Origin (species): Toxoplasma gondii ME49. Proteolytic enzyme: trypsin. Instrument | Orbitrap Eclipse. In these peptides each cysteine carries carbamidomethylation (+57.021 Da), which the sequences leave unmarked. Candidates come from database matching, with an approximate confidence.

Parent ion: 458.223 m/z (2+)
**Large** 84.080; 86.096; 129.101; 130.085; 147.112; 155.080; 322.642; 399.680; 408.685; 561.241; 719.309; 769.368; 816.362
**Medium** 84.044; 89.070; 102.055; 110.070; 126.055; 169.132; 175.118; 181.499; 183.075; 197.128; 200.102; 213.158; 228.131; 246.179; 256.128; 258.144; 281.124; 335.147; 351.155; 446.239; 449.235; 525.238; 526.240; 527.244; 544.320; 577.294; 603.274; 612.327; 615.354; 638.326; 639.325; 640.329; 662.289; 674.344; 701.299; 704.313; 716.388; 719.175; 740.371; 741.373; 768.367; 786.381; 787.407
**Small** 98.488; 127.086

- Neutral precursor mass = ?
  Taking the proton mass 1.00728 off the m/z and then multiplying by 2 gives 914.431 Da.

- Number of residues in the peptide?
  Number of residues: 8.

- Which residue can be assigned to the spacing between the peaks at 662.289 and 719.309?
  They sit 57.020 apart, and that matches glycine (G) (residue mass 57.021).

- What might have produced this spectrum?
  VPGTPECR [0.99]

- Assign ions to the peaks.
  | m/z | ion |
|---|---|
| 84.044 | Imm-E-H2O |
| 102.055 | Imm-E |
| 127.086 | int(PG-CO) |
| 155.080 | int(PG) |
| 169.132 | a2 |
| 175.118 | y1 |
| 197.128 | b2 |
| 256.128 | int(PGT) |
| 281.124 | y4++ |
| 322.642 | y5-H2O++ |
| 335.147 | y2 |
| 351.155 | y6-H2O++ |
| 399.680 | y7-H2O++ |
| 408.685 | y7++ |
| 561.241 | y4 |
| 662.289 | y5 |
| 701.299 | y6-H2O |
| 719.309 | y6 |
| 816.362 | y7 |